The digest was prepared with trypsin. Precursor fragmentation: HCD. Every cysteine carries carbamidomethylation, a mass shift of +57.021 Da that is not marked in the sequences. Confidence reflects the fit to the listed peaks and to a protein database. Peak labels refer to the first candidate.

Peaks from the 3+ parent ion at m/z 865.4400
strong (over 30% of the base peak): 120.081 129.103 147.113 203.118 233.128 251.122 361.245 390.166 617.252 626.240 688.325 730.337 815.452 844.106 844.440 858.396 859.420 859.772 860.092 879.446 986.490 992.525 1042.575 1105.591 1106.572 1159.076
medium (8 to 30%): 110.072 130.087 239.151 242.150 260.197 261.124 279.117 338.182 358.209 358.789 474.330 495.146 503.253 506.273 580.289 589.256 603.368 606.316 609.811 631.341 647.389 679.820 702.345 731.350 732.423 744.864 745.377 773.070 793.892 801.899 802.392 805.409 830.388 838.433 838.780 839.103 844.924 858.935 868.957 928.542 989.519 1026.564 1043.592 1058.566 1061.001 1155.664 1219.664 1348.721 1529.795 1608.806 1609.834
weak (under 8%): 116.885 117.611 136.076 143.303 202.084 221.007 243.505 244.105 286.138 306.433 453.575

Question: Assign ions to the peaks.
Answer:
147.11 y1
260.20 y2
361.25 y3
474.33 y4
603.37 y5
732.42 y6
879.45 y7
992.53 y8
1106.57 y9
1219.66 y10
1348.72 y11
1608.81 y13
868.96 y14^2
989.52 y16^2
279.12 b2
617.25 b5
730.34 b6
858.40 b7
986.49 b8
688.33 b11^2
744.86 b12^2
801.90 b13^2
1061.00 b17^2
129.10 y1-18
130.09 y1-17
815.45 y7-64
928.54 y8-64
1042.58 y9-64
1155.66 y10-64
679.82 b11-17^2
251.12 a2
589.26 a5
702.35 a6
844.11 parent-64^3
859.42 parent-18^3
859.77 parent-17^3
202.08 internal NS
233.13 internal PY-28
242.15 internal LQ
261.12 internal PY
338.18 internal SHL
390.17 internal PYE
503.25 internal PYEI
110.07 imm(H)
120.08 imm(F)
136.08 imm(Y)
844.44 parent-64^3 13C

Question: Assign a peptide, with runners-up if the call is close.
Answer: FMNSHLQKPYEINLM[+15.9949]EELTLK (confidence 0.99)